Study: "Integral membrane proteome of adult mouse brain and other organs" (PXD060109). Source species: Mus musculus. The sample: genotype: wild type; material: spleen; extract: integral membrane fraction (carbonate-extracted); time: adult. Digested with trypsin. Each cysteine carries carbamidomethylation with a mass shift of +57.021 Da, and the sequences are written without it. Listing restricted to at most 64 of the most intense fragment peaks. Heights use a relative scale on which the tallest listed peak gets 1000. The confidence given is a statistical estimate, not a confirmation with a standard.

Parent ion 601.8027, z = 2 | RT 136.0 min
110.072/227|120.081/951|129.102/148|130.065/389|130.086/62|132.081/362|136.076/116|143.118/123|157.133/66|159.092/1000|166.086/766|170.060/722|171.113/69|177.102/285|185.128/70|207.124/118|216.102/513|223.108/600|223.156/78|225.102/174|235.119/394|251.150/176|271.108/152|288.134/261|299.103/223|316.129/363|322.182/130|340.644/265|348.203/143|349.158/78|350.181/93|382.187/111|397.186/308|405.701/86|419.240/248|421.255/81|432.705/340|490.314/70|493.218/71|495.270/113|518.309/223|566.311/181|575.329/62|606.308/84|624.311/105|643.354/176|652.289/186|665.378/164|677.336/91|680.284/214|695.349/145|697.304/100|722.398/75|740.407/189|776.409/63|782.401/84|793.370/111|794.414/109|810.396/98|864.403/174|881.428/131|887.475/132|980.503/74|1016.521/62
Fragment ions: 166.086 -> y1 | 223.108 -> y2 | 643.354 -> y6 | 740.407 -> y7 | 887.475 -> y8 | 1016.521 -> y9 | 316.129 -> b2 | 697.304 -> b5 | 349.158 -> b5++ | 810.396 -> b6 | 405.701 -> b6++ | 881.428 -> b7 | 980.503 -> b8 | 288.134 -> a2 | 782.401 -> a6 | 348.203 -> int(PHL) | 382.187 -> int(FPH) | 419.240 -> int(PHLA) | 421.255 -> int(HLAV) | 495.270 -> int(FPHL) | 518.309 -> int(PHLAV) | 575.329 -> int(PHLAVG) | 110.072 -> imm H | 120.081 -> imm F | 159.092 -> imm W
Sequences that fit: {"WEFPHLAVGF": "high"}
Molecular formula: C61H79N13O13; Mass error: -1.0 ppm; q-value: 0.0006; Protein match: Blood group Rh(D) polypeptide (Rhd, Q8CF94)